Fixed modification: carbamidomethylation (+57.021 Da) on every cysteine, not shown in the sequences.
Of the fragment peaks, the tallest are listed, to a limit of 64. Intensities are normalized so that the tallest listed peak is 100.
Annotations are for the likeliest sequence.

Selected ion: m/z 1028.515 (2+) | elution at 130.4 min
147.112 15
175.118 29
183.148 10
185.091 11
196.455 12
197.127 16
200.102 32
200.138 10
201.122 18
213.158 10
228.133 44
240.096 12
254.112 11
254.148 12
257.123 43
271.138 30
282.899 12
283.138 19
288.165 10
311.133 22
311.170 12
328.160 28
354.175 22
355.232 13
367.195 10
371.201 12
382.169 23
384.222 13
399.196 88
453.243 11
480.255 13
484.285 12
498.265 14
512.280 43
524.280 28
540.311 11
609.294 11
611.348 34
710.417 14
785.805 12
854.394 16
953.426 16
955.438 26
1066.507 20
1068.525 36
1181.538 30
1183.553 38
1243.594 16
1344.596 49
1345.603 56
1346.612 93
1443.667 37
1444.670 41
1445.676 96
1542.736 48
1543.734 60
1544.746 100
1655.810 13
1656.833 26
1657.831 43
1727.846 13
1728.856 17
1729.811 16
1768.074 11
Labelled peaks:
| m/z | ion |
|---|---|
| 175.118 | y1 |
| 524.280 | y4 |
| 854.394 | y7 |
| 955.438 | y8 |
| 1068.525 | y9 |
| 1183.553 | y10 |
| 1346.612 | y11 |
| 1445.676 | y12 |
| 1544.746 | y13 |
| 1657.831 | y14 |
| 1728.856 | y15 |
| 257.123 | b3 |
| 328.160 | b4 |
| 399.196 | b5 |
| 512.280 | b6 |
| 611.348 | b7 |
| 710.417 | b8 |
| 240.096 | b3-NH3 |
| 311.133 | b4-NH3 |
| 382.169 | b5-NH3 |
| 371.201 | a5 |
| 484.285 | a6 |
| 200.102 | internal AQ |
| 213.158 | internal IV |
| 271.138 | internal AQA |
| 355.232 | internal AAIV |
| 384.222 | internal QAAI |
Top hit: GAQAAIVVYDITNTDTFTR
Reliability: 90%
PTMs: none; Monoisotopic mass: 2055.0273 Da; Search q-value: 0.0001; From protein: small monomeric GTPase (RAB5C, A0A671XSQ8); Location: 93-111; Protein's organism: Sparus aurata; Residues the ladder does not order: G1-Q3, N13-D15, T16-T18

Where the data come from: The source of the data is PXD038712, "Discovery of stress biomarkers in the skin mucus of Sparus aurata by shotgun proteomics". The sample originates from Sparus aurata. Sample details: material: skin mucus; treatment: hypoxia. Digest: trypsin. Acquired on Q Exactive.